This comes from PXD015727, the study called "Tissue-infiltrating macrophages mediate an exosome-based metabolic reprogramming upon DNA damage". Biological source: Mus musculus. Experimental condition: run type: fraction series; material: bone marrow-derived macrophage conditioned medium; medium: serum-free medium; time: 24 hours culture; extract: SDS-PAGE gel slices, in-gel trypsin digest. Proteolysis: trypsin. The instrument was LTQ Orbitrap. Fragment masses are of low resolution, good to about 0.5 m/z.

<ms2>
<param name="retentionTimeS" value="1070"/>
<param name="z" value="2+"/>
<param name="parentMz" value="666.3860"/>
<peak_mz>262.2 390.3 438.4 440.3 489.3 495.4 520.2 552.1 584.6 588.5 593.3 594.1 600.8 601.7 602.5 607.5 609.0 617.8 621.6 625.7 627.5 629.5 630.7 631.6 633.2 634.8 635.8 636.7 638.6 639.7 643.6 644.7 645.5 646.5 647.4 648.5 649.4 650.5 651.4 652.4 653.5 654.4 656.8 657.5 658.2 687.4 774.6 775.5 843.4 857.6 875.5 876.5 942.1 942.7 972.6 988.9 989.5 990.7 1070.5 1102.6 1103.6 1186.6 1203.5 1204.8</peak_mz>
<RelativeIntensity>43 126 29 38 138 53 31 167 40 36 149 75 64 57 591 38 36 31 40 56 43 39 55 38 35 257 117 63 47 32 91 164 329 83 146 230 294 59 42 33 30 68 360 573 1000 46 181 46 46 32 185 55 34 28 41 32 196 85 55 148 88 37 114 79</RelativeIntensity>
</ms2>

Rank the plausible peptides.
KTLNTEGVVKSR
Confidence in the match: 0.99
Also possible: nothing close

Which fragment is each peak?
262.2 = y2 | 390.3 = y3 | 489.3 = y4 | 588.5 = y5 | 645.5 = y6 | 774.6 = y7 | 875.5 = y8 | 438.4 = y8++ | 989.5 = y9 | 495.4 = y9++ | 1102.6 = y10 | 552.1 = y10++ | 1203.5 = y11 | 602.5 = y11++ | 687.4 = b6 | 843.4 = b8 | 942.7 = b9 | 1070.5 = b10 | 627.5 = y6-H2O | 857.6 = y8-H2O | 972.6 = y9-NH3 | 1186.6 = y11-NH3 | 593.3 = y11-H2O++ | 440.3 = b4-NH3 | 657.5 = p-H2O++ | 646.5 = y6 M+1 | 775.5 = y7 M+1 | 876.5 = y8 M+1 | 990.7 = y9 M+1 | 1103.6 = y10 M+1

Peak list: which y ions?
y2, y3, y4, y5, y6, y7, y8, y9, y10 and y11.

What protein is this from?
Coagulation factor XIII A chain (F13a1, Q8BH61), residues 505 to 516.